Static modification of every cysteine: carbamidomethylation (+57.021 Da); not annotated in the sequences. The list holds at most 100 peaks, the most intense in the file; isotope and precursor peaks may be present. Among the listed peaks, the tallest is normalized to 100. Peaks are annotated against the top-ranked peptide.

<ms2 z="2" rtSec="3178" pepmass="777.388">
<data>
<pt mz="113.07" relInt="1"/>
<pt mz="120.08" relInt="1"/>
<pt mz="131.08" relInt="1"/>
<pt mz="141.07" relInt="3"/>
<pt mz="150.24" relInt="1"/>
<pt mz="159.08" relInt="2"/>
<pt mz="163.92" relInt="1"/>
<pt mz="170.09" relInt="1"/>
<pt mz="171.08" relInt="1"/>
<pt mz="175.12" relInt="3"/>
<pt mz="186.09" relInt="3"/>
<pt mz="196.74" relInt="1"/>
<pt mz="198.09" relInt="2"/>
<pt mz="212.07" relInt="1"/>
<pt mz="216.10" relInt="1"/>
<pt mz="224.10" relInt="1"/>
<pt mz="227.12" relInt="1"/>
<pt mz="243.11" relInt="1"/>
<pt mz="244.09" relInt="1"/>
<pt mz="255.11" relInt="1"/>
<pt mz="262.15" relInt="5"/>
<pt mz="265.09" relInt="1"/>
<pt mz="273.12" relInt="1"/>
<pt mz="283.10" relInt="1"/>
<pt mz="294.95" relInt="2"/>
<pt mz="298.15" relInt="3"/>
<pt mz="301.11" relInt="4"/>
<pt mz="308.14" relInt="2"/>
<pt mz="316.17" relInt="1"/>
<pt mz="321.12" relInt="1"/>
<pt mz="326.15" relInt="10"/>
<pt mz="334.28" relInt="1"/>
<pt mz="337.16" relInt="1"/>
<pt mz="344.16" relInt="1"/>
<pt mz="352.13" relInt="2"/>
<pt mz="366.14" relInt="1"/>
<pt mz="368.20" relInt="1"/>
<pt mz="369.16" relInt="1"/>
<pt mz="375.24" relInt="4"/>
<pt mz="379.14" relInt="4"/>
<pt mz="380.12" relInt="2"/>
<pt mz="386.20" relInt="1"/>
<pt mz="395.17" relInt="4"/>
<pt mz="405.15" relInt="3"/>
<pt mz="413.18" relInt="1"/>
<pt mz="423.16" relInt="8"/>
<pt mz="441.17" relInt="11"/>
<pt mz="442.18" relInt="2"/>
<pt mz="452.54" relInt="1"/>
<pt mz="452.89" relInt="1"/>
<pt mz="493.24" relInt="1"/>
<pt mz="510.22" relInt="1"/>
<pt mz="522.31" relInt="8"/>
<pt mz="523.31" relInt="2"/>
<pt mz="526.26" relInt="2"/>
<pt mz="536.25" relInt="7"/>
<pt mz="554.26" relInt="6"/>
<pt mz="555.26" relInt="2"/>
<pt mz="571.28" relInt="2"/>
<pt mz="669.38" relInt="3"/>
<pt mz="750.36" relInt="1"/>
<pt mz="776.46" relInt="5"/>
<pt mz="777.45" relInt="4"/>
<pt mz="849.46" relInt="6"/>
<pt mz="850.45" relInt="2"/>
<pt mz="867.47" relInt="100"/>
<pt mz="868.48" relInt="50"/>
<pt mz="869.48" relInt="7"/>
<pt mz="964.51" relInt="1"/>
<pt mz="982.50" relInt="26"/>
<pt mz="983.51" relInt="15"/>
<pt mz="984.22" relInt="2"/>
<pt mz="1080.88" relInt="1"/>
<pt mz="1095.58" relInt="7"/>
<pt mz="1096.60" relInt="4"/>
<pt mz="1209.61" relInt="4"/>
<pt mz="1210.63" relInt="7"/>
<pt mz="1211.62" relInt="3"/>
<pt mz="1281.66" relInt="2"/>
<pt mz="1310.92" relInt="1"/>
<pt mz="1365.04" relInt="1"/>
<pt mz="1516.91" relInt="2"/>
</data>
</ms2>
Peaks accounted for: 175.12 [y1+], 262.15 [y2+], 375.24 [y3+], 522.31 [y4+], 669.38 [y5+], 867.47 [y7+], 982.50 [y8+], 1095.58 [y9+], 1210.63 [y10+], 1281.66 [y11+], 159.08 [b2+], 216.10 [b3+], 273.12 [b4+], 344.16 [b5+], 849.46 [y7-H2O+], 850.45 [y7-NH3+], 141.07 [b2-H2O+], 198.09 [b3-H2O+], 255.11 [b4-H2O+], 326.15 [b5-H2O+], 441.17 [b6-H2O+], 554.26 [b7-H2O+], 131.08 [a2+], 186.09 [GGA internal], 244.09 [GAN(+0.98) internal], 301.11 [GGAN(+0.98) internal], 120.08 [immonium F], 442.18 [b6-H2O+ 13C], 523.31 [y4+ 13C], 555.26 [b7-H2O+ 13C], 868.48 [y7+ 13C], 869.48 [y7+ 13C2], 983.51 [y8+ 13C], 1096.60 [y9+ 13C]
Sequence: GTGGAN(+0.98)IDPTFFLSR
Confidence: more likely than not
Other contenders: GTGGANIDPTFFLSR at M+1 (less likely)
The 1 Da shift has two readings: isotope or deamidation.
Source protein: Cytochrome P450 2A6 (CYP2A6, P11509)
Measured neutral mass: 1552.761 Da

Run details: Sample from Homo sapiens. Proteins were cut into peptides with trypsin. Fragmented by HCD.